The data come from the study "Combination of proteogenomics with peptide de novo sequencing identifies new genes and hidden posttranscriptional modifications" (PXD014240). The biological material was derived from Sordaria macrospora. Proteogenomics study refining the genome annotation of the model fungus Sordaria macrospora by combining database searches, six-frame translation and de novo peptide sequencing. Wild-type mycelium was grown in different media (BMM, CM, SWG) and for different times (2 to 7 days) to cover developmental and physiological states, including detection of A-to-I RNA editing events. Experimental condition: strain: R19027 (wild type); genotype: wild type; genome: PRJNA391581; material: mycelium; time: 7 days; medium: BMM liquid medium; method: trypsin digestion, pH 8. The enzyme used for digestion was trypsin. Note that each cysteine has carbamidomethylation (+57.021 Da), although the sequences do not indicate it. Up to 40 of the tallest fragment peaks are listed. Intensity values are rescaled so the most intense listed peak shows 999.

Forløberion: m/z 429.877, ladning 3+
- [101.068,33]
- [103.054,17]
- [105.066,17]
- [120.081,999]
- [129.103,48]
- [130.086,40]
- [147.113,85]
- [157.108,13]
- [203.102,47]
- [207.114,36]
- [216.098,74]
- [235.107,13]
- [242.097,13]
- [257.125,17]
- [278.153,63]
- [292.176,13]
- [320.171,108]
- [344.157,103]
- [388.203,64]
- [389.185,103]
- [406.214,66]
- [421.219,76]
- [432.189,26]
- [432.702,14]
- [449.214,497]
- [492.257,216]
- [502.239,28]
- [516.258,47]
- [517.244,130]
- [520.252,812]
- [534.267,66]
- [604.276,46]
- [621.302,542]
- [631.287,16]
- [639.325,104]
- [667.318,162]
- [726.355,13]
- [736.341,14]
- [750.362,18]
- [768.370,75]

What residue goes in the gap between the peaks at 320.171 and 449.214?
A gap of 129.043 fits glutamate (E), residue mass 129.043.

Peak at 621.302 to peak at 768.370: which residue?
They sit 147.068 apart, and that matches phenylalanine (F) (residue mass 147.068).

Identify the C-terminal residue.
K, lysine.

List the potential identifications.
* RYEAFSQQMK [99%]

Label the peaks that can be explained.
120.081 imm(F); 129.103 y1-H2O; 130.086 y1-NH3; 147.113 y1; 207.114 FS-CO internal; 216.098 SQ internal; 235.107 FS internal; 257.125 QQ internal; 278.153 y2; 292.176 a2; 320.171 b2; 344.157 SQQ internal; 388.203 y3-H2O; 389.185 y3-NH3; 406.214 y3; 421.219 a3; 432.189 b3-NH3; 432.702 b7-H2O^2; 449.214 b3; 492.257 a4; 502.239 b4-H2O; 516.258 y4-H2O; 517.244 y4-NH3; 520.252 b4; 534.267 y4; 604.276 y5-NH3; 621.302 y5; 639.325 a5; 667.318 b5; 736.341 b6-H2O; 750.362 y6-H2O; 768.370 y6